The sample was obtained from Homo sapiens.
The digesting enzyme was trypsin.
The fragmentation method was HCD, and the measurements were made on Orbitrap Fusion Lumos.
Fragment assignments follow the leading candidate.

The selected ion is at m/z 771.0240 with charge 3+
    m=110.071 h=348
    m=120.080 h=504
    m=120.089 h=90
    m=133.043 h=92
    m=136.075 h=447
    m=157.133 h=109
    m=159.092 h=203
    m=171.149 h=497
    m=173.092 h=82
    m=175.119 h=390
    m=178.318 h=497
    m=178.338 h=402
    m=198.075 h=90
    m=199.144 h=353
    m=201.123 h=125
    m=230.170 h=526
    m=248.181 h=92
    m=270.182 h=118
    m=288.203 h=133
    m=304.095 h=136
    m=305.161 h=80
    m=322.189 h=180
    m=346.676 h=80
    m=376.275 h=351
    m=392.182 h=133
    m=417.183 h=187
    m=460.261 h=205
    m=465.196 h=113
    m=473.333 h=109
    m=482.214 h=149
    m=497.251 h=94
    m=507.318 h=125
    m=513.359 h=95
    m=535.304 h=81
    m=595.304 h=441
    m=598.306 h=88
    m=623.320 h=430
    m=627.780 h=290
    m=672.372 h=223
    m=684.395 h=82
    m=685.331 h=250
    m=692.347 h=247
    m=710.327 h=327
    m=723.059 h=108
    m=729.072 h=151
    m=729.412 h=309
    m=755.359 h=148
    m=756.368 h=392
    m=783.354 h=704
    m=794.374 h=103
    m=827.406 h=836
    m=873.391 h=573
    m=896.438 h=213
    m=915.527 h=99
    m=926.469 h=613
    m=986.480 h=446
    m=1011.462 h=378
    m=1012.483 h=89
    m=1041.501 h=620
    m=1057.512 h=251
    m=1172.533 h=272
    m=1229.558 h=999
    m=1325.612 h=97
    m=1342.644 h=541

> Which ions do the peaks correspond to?
ion	m/z
y1	175.119
y2	322.189
y3	482.214
y4	595.304
y5	710.327
y6	873.391
y7	986.480
y8	1057.512
b2	460.261
b3	623.320
b4	783.354
b5	896.438
b6	1011.462
y2-NH3	305.161
y3-NH3	465.196
a4	755.359
int. LYD	392.182
imm. F	120.080
imm. C(cam)	133.043
imm. Y	136.075
cleaved tag	230.170

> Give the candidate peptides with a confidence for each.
{"(tmt)-ETYC(cam)IDNEALYDIC(cam)FR": "very strong"}

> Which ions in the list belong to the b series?
b2, b3, b4, b5 and b6.

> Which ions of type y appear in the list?
y1, y2, y3, y4, y5, y6, y7 and y8.

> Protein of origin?
Tubulin beta-3 chain (TUBB3, Q13509), residues 198 to 213 (other genes whose proteins hold it: 5).